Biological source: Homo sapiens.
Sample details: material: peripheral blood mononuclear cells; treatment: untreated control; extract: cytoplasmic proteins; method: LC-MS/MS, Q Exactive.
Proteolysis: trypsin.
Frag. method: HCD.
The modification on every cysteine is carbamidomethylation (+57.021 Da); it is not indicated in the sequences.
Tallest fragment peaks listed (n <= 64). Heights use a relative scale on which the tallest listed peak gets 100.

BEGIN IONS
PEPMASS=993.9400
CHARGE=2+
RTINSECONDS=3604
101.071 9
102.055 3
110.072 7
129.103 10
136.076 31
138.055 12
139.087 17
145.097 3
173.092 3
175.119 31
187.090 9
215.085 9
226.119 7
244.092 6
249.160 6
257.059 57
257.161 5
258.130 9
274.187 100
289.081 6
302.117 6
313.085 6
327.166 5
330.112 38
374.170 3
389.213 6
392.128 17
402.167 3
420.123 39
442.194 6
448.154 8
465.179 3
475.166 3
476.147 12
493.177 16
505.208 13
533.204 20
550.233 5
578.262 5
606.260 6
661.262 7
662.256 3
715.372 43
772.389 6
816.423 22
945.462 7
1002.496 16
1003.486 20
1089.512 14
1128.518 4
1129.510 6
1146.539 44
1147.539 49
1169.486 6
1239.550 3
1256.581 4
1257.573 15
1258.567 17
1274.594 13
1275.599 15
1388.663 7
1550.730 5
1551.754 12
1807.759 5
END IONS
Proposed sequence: [Carbamyl]-MM[Oxidation]DYLQGSGETPQTDVR
ID confidence: low
Close rivals: [Carbamyl]-M[Oxidation]MDYLQGSGETPQTDVR [very low]
Too few site-determining ions to place the modification firmly.
Taxon: Homo sapiens
Observed mass: 1985.865 Da
Labelled peaks, taking the likeliest candidate:
101.071 → imm(Q)
102.055 → imm(E)
136.076 → imm(Y)
175.119 → y1
226.119 → int. PQ
257.161 → y2-NH3
274.187 → y2
327.166 → int. TPQ
389.213 → y3
442.194 → int. PQTD
715.372 → y6
816.423 → y7
945.462 → y8
1002.496 → y9
1089.512 → y10
1128.518 → y11-H2O
1129.510 → y11-NH3
1146.539 → y11
1147.539 → y11 13C
1256.581 → y12-H2O
1257.573 → y12-NH3
1258.567 → y12-NH3 13C
1274.594 → y12
1275.599 → y12 13C
1550.730 → y14